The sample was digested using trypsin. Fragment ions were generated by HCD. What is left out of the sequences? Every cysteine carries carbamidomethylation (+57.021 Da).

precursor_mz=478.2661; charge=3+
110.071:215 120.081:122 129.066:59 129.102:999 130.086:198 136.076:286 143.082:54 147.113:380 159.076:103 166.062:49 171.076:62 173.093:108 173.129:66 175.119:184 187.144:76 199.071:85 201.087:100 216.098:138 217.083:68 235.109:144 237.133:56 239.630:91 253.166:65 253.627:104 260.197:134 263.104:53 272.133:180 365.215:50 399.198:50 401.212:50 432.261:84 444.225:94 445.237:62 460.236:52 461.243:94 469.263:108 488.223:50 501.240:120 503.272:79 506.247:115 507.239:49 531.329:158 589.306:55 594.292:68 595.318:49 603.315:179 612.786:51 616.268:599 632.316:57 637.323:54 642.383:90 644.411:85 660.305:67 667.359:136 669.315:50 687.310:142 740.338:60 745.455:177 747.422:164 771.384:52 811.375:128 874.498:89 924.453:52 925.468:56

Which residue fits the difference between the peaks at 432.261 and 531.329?
The interval measures 99.068 and matches valine (V), residue mass 99.068.

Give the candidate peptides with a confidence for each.
VKAEMETLVREK
Probability correct: 99%
Other contenders: none

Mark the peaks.
129.102: y1-H2O
130.086: y1-NH3
147.113: y1
432.261: y3
503.272: y8^2
531.329: y4
603.315: y10^2
644.411: y5
667.359: y11^2
745.455: y6
874.498: y7
Likely interfering peptide: RDTAGDASESALLK, 3+, precursor 478.58. Ions: y2 260.197, b2 272.133, b5 501.240, b6 616.268, b7 687.310, y7 747.422